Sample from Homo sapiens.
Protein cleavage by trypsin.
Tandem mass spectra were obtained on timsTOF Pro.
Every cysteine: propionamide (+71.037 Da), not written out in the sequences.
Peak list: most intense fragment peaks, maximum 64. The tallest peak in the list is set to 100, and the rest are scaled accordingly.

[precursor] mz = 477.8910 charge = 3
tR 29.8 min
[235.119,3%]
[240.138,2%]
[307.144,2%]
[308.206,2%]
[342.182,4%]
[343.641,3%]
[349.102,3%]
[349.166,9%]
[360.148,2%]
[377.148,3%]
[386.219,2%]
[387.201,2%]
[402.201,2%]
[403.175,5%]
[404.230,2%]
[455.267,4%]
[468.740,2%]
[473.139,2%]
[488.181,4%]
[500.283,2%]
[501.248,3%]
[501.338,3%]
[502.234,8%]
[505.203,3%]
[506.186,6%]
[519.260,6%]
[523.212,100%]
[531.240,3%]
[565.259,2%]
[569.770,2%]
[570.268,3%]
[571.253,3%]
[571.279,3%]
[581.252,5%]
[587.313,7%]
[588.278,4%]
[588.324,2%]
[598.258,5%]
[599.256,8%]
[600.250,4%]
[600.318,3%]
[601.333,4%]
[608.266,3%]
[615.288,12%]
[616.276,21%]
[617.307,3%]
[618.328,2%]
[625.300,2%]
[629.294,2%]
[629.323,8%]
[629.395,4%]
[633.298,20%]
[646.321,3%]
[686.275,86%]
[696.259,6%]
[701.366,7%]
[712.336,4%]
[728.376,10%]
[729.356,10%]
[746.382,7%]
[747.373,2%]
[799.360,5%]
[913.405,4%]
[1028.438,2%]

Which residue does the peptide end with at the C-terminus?
Arginine (R).

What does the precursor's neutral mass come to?
1430.651 Da, where the mass equals 3 times (m/z − 1.00728).

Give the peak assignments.
349.166 y2, 523.212 y3, 686.275 y4, 343.641 y4^2+, 799.360 y5, 913.405 y6, 1028.438 y7, 404.230 b3, 519.260 b4, 633.298 b5, 746.382 b6, 505.203 y3-H2O, 506.186 y3-NH3, 240.138 b2-NH3, 386.219 b3-H2O, 387.201 b3-NH3, 501.248 b4-H2O, 502.234 b4-NH3, 615.288 b5-H2O, 616.276 b5-NH3, 728.376 b6-H2O, 729.356 b6-NH3, 349.102 CC internal, 377.148 FDN internal

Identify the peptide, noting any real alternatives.
QKFDNLYCCR
Probability: 0.99

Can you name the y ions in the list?
y2, y3, y4, y5, y6 and y7.

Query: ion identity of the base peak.
For m/z 523.212, the assignment is y3: the last 3 residues (CCR), charge 1+.

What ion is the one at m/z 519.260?
m/z 519.260 is due to b4, that is, the first 4 residues (QKFD), charge 1+.

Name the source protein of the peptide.
S-adenosylhomocysteine hydrolase-like protein 1 (AHCYL1, O43865), residues 285 to 294; number of other genes with the same peptide: 1.